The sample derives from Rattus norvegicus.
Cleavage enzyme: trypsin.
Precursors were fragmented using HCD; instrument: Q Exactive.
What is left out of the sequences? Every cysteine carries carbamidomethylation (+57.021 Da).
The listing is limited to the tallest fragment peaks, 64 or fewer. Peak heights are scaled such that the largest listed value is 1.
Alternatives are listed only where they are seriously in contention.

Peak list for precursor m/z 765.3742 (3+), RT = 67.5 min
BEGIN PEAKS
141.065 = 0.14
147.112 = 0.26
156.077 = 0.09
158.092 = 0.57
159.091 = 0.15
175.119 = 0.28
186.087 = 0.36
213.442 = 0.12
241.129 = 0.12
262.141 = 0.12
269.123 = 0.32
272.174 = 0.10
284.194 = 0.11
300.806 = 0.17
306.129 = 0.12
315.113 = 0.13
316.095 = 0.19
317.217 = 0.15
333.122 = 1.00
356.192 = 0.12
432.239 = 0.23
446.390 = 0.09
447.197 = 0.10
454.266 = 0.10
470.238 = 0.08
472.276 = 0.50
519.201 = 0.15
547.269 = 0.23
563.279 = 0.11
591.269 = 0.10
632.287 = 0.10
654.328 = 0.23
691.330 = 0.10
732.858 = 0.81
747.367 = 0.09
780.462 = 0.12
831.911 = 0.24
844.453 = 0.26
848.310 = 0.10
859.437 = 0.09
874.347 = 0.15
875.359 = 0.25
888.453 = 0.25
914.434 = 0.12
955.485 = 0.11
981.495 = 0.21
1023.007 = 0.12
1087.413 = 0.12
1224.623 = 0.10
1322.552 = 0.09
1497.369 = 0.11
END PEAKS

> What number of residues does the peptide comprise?
It has 19 residues.

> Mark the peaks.
y1 +K: 147.112
y2 +D: 262.141
y4 +PL: 472.276
y7 +PM(+15.99)K: 844.453
y10 +HDQ: 1224.623
y14^2: 831.911
y15^2 +L: 888.453
y16^2 +W: 981.495
b2 +NA: 186.087
b3 +M(+15.99): 333.122
b4 +W: 519.201
b5 +L: 632.287
y4-H2O: 454.266
y7-CH4SO: 780.462
y8-NH3: 955.485
b3-CH4SO: 269.123
b3-H2O: 315.113
b3-NH3: 316.095
a2: 158.092
imm W: 159.091

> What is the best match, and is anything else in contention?
NAM(+15.99)WLSTIHHDQPM(+15.99)KPLDK (prob. 99%)

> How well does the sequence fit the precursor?
Referenced to the computed m/z of 765.3734, the error is +1.1 ppm.

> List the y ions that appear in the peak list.
y1, y2, y4, y7, y10, y14, y15 and y16.

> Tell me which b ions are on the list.
b2, b3, b4 and b5.

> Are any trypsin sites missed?
No missed cleavages.